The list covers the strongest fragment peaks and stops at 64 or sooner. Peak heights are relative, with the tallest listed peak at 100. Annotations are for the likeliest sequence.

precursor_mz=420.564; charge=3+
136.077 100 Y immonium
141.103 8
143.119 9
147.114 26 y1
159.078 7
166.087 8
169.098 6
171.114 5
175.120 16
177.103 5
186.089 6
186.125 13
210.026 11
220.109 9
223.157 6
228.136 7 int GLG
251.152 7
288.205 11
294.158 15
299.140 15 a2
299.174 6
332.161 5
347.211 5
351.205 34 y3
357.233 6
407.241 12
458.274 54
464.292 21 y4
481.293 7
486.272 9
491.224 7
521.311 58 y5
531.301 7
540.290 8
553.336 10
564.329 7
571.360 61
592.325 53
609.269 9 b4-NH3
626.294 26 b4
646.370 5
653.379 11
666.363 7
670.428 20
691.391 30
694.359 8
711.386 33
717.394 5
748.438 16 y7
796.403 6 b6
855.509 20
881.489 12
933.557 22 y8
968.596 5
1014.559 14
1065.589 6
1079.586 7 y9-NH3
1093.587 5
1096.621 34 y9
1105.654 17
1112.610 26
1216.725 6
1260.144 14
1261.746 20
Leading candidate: YYK(+57.02)NIGLGFK
Reliability: 80%
Other contenders: (+57.02)-YYKNIGLGFK (10%)
Positional isomers that this scan does not fully resolve.
Source protein: Small ribosomal subunit protein uS17 (RPS11, P62280)
Location: 36-45
Protein's organism: Homo sapiens

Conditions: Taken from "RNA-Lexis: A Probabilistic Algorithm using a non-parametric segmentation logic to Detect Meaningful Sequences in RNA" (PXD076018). Sampled organism(s): Homo sapiens. The proteins underwent trypsin digestion. These spectra were measured on Orbitrap Exploris 480. Where isotope peaks gave a fragment's charge, it was converted to its singly charged m/z.